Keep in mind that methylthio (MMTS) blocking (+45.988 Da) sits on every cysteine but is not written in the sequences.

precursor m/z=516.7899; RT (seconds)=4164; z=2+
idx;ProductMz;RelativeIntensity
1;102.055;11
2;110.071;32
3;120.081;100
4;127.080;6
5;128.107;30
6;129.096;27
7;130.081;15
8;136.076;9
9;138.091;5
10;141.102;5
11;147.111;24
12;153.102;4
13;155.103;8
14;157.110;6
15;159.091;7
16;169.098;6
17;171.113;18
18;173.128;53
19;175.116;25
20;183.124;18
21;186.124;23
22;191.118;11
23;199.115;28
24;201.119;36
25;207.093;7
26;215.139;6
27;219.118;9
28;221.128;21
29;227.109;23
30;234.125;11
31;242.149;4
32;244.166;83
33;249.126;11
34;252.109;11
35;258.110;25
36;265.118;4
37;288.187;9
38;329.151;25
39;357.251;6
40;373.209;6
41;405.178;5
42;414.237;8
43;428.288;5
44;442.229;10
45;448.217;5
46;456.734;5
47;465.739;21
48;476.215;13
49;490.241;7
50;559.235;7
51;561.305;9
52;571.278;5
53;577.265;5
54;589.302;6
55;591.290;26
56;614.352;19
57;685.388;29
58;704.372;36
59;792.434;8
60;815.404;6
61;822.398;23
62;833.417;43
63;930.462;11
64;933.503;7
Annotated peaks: imm. E 102.055; imm. F 120.081; y1 147.111; a2 173.128; y2 244.166; internal AGE 258.110; y3 357.251; internal FAGE 405.178; y4 428.288; y6 614.352; y7 685.388; y9 933.503
Candidates, best first: {"VTFAGEAIPK": "firm, 99%"}
PTMs: none
Matched intensity: 34%
Cleavages seen: 7 of 9
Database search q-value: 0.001
Precursor neutral mass: 1031.565 Da
Residues the ladder does not order: T2-F3, G5-E6

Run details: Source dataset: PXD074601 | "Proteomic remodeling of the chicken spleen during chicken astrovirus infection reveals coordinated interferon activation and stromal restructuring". Taxon: Gallus gallus. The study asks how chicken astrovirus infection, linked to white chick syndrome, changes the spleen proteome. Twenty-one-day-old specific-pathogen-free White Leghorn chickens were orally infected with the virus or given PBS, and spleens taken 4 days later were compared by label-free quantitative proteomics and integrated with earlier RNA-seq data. Conditions of this sample: strain: specific-pathogen-free White Leghorn; material: spleen; time: 4 days post-infection. The protease used was trypsin. Spectra were acquired on Q Exactive.